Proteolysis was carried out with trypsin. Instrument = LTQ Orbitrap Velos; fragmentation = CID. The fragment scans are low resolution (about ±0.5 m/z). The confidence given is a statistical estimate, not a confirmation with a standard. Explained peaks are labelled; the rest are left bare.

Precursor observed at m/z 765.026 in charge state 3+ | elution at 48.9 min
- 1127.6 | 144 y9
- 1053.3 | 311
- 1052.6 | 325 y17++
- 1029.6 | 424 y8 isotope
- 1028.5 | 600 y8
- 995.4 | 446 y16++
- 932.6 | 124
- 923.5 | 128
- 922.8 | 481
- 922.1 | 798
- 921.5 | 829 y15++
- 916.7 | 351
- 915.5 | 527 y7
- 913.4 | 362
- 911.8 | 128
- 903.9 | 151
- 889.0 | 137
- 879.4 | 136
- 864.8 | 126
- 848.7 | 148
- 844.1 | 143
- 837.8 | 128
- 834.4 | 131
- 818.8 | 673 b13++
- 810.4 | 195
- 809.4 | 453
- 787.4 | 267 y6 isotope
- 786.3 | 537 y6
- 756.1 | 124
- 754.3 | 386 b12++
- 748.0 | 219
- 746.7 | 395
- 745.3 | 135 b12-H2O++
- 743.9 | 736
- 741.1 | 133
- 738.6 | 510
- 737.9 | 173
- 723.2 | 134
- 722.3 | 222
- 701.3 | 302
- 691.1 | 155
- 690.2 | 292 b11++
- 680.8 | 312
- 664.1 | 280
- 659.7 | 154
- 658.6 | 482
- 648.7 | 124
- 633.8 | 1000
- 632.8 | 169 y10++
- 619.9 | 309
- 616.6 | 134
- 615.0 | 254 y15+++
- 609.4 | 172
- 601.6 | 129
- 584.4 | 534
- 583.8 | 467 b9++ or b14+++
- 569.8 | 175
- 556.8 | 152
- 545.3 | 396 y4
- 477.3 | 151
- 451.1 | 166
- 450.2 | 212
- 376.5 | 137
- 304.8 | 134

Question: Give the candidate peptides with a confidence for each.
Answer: (+42.01)-M(+15.99)DFPQHSQHVLEQLNQQR
Confidence: very strong

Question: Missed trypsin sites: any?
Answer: It has none.

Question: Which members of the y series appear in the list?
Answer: y4, y6, y7, y8, y9, y10, y15, y16 and y17.